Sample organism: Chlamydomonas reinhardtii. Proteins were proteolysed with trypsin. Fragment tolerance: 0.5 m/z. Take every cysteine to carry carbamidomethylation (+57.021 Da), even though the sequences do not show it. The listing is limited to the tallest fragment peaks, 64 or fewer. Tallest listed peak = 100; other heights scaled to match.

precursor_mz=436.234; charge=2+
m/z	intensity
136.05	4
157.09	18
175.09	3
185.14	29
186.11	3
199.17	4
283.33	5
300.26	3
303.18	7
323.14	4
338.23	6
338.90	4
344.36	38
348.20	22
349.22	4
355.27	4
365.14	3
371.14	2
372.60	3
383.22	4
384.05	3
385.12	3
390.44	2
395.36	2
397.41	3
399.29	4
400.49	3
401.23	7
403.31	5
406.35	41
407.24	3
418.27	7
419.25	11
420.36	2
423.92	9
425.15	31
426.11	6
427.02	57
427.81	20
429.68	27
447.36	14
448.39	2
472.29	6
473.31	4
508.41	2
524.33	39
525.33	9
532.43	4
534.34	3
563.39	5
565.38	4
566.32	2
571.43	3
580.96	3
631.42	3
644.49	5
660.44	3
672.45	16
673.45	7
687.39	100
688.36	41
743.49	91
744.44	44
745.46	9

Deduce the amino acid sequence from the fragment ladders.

The 2+ precursor at m/z 436.234 corresponds to a neutral mass of 870.453 Da.

y ladder (C-terminus first), start = water + proton (19.018):
y1 175.09: +156.07 = R
y2 338.23: +163.14 = Y
y3 425.15: +86.92 = S
y4 524.33: +99.18 = V
y5 687.39: +163.06 = Y
How far from the last y ion to MH+? 184.07 = possibly A + L/I, or P + S

b ions, from the N-terminus, starting at a proton (1.007):
b2 185.14: +184.13 = possibly A + L/I, or P + S
b3 348.20: +163.06 = Y
b4 447.36: +99.16 = V
b5 534.34: +86.98 = S
Subtracting water and the last b ion from MH+: 319.11 = possibly R + Y

That gives [gap 184.13]YVSYR; these steps do not settle the rest.

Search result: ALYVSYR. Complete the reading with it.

184.13 = AL (calculated 184.121)
Calculated mass 870.460 Da; observed 870.453 Da.

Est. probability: 99%
Explained peaks: 175.09: y1; 338.23: y2; 425.15: y3; 524.33: y4; 687.39: y5; 344.36: y5++; 185.14: b2; 348.20: b3; 447.36: b4; 534.34: b5; 419.25: a4; 157.09: y1-H2O or a2; 427.02: p-H2O++; 136.05: Y immonium; 426.11: y3 isotope; 448.39: b4 isotope; 525.33: y4 isotope; 688.36: y5 isotope